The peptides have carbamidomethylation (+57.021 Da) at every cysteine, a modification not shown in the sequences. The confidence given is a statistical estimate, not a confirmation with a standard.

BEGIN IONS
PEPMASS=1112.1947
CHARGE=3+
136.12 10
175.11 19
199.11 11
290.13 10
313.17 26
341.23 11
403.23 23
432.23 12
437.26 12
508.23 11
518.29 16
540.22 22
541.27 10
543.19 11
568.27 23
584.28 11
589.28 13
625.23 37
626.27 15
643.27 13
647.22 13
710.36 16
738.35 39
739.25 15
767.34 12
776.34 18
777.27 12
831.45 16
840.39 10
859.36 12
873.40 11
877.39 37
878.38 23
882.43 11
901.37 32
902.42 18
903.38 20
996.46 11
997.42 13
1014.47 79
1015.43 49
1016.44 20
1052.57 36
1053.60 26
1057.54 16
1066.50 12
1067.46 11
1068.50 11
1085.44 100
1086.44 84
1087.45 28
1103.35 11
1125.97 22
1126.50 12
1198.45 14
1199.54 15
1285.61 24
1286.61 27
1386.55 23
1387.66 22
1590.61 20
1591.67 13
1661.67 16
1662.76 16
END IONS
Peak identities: 175.11 (y1 +R); 290.13 (y2 +D); 403.23 (y3 +I); 518.29 (y4 +D); 647.22 (y5 +E); 776.34 (y6 +E); 877.39 (y7 +T); 1085.44 (y9 +AH); 1198.45 (y10 +L); 1285.61 (y11 +S); 643.27 (y11++); 1386.55 (y12 +T); 767.34 (y13++ +F); 1590.61 (y14 +G); 1661.67 (y15 +A); 831.45 (y15++); 568.27 (b5); 625.23 (b6 +G); 313.17 (b6++); 738.35 (b7 +I); 859.36 (y7-H2O); 540.22 (a5); 710.36 (a7); 1057.54 (a10); 543.19 (y9++ or b10++); 873.40 (a8 or b16++); 901.37 (b8 or b17++); 996.46 (b9-H2O or y8-H2O); 1014.47 (y8 or b9); 1125.97 (y20++ or b21++); 136.12 (imm(Y)); 626.27 (b6 iso1); 739.25 (b7 iso1); 878.38 (y7 iso1); 1086.44 (y9 iso1); 1387.66 (y12 iso1); 1591.67 (y14 iso1); 1662.76 (y15 iso1)
Peptide call: GMLEHGIYLAPSQFEAGFTSLAHTEEDIDR [99%]
Modifications: none
Elemental formula: C147H220N38O49S
Precursor error: +0.3 ppm
Bonds covered: 17 of 29
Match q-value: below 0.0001
Protein: Glutamate-1-semialdehyde 2,1-aminomutase (hemL, Q110Z9)
Measured neutral mass: 3333.562 Da

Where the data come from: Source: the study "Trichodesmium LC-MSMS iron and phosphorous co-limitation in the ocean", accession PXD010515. Species: Trichodesmium erythraeum IMS101. Recorded for this sample: strain: IMS101. The protease used was trypsin. What were the spectra measured on? Orbitrap Fusion. Low-resolution MS/MS; allow 0.5 m/z on fragment masses.